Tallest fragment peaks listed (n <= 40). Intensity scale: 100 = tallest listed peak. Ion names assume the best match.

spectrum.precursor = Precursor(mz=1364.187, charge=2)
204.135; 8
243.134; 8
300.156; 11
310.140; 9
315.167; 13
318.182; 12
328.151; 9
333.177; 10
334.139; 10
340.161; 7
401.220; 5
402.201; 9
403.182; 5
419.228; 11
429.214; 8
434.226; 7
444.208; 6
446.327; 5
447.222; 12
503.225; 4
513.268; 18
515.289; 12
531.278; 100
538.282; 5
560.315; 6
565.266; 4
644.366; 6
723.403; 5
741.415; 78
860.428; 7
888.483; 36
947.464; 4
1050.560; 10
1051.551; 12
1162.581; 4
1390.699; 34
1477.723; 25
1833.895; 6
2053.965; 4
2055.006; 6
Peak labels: 204.135 is y2+ +GK | 333.177 is y3+ +E | 434.226 is y4+ +T | 531.278 is y5+ +P | 644.366 is y6+ +L | 741.415 is y7+ +P | 888.483 is y8+ +F | 1051.551 is y9+ +Y | 1390.699 is y12+ +PNQ | 1477.723 is y13+ +S | 2055.006 is y19+ | 243.134 is b2+ +LE | 300.156 is b3+ +G | 447.222 is b4+ +F | 560.315 is b5+ +L | 315.167 is y3-H2O+ | 513.268 is y5-H2O+ | 723.403 is y7-H2O+ | 1162.581 is y10-NH3+ | 429.214 is b4-H2O+ | 419.228 is a4+ | 310.140 is internal PTE-H2O | 318.182 is internal GFL | 328.151 is internal PTE | 334.139 is internal EGF | 340.161 is internal PNQ | 503.225 is internal PNQY
Assignment: LEGFLLGYGSNVSPNQYFPLPTEGK
Confidence in the match: firm
Close rivals: none found
Modifications: none
Formula: C127H187N29O38
Calculated monoisotopic mass: 2726.3592 Da
Intensity explained: 85%
Bond coverage: 15 of 24
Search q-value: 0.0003
Source protein: ABI family member 3 binding protein (Abi3bp, A0A338P6S8)
Position in protein: 56-80
Taxon: Mus musculus
Observed mass: 2726.359 Da
Order taken from the database: L1-E2, G7-V12, P14-Q16, G24-K25

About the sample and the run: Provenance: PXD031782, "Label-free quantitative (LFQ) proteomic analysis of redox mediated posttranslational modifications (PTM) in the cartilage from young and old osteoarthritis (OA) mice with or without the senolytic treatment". Species of origin: Mus musculus. Experimental condition: strain: C57BL/6; material: knee joint cartilage; health: osteoarthritis (anterior cruciate ligament transection). Proteins were digested with trypsin. Instrument used: Q Exactive HF.